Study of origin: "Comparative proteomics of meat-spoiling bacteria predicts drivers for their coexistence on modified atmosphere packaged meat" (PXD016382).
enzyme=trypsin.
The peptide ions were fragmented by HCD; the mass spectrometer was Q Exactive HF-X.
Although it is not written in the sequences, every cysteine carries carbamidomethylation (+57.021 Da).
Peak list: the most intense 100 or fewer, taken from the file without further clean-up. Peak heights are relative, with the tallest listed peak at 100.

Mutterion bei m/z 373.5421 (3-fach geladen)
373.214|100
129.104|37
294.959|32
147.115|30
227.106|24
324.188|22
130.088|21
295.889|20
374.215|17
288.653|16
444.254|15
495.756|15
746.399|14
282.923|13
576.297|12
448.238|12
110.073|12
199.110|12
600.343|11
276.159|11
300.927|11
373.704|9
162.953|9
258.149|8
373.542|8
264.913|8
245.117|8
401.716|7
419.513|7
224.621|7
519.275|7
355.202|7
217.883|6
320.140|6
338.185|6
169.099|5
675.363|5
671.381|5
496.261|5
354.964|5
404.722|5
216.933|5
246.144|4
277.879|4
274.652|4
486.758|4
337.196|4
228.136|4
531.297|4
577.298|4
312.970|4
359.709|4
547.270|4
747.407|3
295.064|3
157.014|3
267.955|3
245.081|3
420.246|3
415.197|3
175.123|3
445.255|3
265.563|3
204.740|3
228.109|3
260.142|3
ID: GVT[Dehydrated]AHAGVAPEK (85%); another sequence or form (15%)
PTMs: dehydration on T3
Formula: C49H79N15O15
Mass error: +14.7 ppm
Intensity explained: 47%
Bonds covered: 9 of 11
Order not shown by the fragments: V2-A4
Assignments:
  110.073 immonium H
  129.104 a2
  130.088 y1-NH3
  147.115 y1
  169.099 internal AP
  199.110 internal PE-CO
  224.621 b5(2+)
  227.106 internal PE
  228.109 internal PE iso1
  228.136 internal AGV
  258.149 y2-H2O
  260.142 b6(2+)
  276.159 y2
  288.653 b7(2+)
  338.185 b8(2+)
  355.202 y3-H2O
  373.542 precursor(3+)
  404.722 y8(2+)
  444.254 y4
  445.255 y4 iso1
  448.238 b5
  486.758 b11(2+)
  519.275 b6
  531.297 y11(2+)
  576.297 b7
  577.298 b7 iso1
  600.343 y6
  671.381 y7
  675.363 b8
  746.399 b9
  747.407 b9 iso1